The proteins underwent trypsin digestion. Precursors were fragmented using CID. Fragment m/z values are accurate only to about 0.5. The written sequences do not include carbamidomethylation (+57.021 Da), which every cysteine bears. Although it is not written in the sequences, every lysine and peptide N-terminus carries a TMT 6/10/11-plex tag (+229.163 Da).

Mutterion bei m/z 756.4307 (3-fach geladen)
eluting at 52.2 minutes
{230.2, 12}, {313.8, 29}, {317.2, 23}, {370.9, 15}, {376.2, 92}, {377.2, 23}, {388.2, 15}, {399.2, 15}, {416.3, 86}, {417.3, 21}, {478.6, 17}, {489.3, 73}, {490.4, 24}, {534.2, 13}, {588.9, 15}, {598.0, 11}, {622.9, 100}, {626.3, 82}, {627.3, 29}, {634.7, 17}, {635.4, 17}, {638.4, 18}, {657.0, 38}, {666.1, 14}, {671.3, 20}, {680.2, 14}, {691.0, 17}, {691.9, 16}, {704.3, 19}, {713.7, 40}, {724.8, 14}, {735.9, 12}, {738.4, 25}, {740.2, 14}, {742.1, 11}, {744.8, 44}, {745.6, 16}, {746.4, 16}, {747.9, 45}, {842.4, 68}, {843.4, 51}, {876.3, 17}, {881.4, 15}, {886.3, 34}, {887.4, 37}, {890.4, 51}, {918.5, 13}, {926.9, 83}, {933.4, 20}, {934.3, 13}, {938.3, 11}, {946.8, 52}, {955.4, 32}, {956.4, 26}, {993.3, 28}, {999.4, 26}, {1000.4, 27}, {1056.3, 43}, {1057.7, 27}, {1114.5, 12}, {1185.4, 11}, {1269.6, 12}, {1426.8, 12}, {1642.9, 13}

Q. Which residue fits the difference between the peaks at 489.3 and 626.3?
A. The residue mass of histidine (H) is 137.1, which matches the gap of 137.0.

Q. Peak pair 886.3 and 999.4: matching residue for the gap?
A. The step is 113.1; leucine or isoleucine (L/I) has residue mass 113.1 and matches it.

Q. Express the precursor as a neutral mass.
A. By the relation M = (m/z − 1.00728) × 3, M is 2266.270 Da.

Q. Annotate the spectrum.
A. y1 (376.2), y2 (489.3), y3 (626.3), y3²⁺ (313.8), y5 (842.4), y6 (955.4), y9²⁺ (634.7), y15²⁺ (926.9), b1 (317.2), b2 (416.3), b5 (671.3), b7 (886.3), b8 (999.4), b9 (1056.3), b11²⁺ (657.0), b12²⁺ (713.7), b15²⁺ (890.4), b16²⁺ (946.8), y4-NH3 (738.4), b6-H2O (740.2), b12-H2O²⁺ (704.3), b13-H2O²⁺ (747.9), a2 (388.2), y1 M+1 (377.2), b2 M+1 (417.3), y2 M+1 (490.4), y3 M+1 (627.3)

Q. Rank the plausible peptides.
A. SVPGTSQLGQQLSEHLK
Reliability: 99%

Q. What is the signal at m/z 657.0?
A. m/z 657.0 represents b11²⁺, namely the first 11 residues (SVPGTSQLGQQ), charge 2+.

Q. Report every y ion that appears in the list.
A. y1, y2, y3, y5, y6, y9 and y15.

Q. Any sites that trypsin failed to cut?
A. No.